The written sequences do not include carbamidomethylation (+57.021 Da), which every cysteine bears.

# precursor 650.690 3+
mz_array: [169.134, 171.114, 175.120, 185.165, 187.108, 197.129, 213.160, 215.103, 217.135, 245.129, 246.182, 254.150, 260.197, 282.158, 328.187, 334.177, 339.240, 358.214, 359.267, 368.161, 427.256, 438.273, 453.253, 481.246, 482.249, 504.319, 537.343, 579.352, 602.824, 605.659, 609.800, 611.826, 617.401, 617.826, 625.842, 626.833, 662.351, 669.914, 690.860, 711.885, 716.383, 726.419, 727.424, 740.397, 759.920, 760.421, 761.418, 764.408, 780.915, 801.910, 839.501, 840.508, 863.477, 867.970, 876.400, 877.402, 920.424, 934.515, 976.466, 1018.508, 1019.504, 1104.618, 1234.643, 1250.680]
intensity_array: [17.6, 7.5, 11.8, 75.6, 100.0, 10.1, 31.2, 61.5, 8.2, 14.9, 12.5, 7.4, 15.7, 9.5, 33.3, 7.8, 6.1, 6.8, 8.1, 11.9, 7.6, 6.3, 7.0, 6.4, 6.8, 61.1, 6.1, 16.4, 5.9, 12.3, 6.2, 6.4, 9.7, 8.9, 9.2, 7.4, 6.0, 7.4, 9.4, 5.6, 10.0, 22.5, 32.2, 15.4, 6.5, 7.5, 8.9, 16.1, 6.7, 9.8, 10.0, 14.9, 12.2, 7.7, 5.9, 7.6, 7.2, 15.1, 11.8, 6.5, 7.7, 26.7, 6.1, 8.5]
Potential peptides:
  DVLVVTAPGSGAEIIPFLK with an aluminium ion in place of three protons (+23.958 Da) (unlocalised) 0.40
  none of these 0.60
Annotated peaks: 260.20: y2+ | 504.32: y4+ | 617.40: y5+ | 626.83: y12++ | 662.35: y13++ | 215.10: b2+ | 328.19: b3+ | 427.26: b4+ | 1234.64: y12-H2O+ | 617.83: y12-H2O++ | 187.11: a2+ | 358.21: IPF internal

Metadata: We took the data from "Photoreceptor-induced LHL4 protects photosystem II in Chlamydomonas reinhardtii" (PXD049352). Taxonomy: Chlamydomonas reinhardtii. The study examines how the LHC-like protein LHL4, induced by UV-B and blue light photoreceptor signalling in Chlamydomonas reinhardtii, protects photosystem II under light stress. Crosslinking mass spectrometry was applied to LHL4-containing blue native gel bands from thylakoids to map its interaction with monomeric photosystem II core complexes. The peptides come from proteins digested with trypsin. The data come from Orbitrap Exploris 480.